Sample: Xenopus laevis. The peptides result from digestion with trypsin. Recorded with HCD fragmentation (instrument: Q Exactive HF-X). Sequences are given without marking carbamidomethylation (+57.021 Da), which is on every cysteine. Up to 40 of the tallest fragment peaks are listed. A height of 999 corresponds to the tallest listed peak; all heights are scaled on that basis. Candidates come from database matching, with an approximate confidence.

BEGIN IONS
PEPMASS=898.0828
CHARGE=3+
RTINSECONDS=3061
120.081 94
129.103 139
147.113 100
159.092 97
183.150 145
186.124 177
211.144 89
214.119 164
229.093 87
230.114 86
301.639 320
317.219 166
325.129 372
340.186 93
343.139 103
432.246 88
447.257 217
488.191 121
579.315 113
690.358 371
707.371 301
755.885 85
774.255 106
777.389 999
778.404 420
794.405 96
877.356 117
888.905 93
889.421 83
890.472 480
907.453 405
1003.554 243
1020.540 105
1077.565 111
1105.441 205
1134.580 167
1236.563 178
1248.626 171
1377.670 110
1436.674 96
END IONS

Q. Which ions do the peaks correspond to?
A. immonium F at 120.081; y1-H2O+ at 129.103; y1+ at 147.113; internal PL-CO at 183.150; a2+ at 186.124; internal PL at 211.144; b2+ at 214.119; internal GGN at 229.093; y3+ at 317.219; internal PLE at 340.186; y4+ at 432.246; b4+ at 488.191; y5+ at 579.315; y7+ at 707.371; y8+ at 778.404; y16++ at 794.405; b7+ at 877.356; y9+ at 907.453; y10+ at 1020.540; y11+ at 1077.565; b10+ at 1105.441; y12+ at 1134.580; y13+ at 1248.626; y14+ at 1377.670

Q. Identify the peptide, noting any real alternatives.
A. NVNCIEM[+15.9949]GGNPLENGGIEAGAFDGLK (0.99)